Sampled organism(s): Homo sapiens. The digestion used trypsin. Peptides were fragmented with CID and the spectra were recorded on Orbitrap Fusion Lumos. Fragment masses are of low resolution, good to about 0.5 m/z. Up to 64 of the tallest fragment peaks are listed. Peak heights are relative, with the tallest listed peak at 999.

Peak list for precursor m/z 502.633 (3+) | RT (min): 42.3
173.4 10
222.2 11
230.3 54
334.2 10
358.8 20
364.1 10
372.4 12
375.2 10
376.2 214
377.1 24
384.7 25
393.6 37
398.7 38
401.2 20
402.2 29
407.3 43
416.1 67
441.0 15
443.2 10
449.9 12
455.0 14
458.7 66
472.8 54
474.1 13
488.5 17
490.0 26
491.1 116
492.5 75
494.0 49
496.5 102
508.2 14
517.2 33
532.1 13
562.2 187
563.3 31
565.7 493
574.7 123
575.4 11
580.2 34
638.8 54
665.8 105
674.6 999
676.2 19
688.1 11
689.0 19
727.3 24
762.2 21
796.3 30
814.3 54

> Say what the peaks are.
ion	m/z
y1	376.2
y2	491.1
y3	562.2
y5	762.2
b6^2+	416.1
b7^2+	472.8
b9^2+	565.7
b4-17	580.2
b5-17	727.3
precursor-18^3+	496.5
y1 M+1	377.1
y3 M+1	563.3

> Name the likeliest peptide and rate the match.
(+229.16)-GRPGFSIADK(+229.16)
Confidence: very strong
Next best: -

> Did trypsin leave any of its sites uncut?
None.

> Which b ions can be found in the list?
b6, b7 and b9.

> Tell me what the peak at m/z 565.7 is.
m/z 565.7 corresponds to b9^2+, i.e. the first 9 residues (GRPGFSIAD), charge 2+.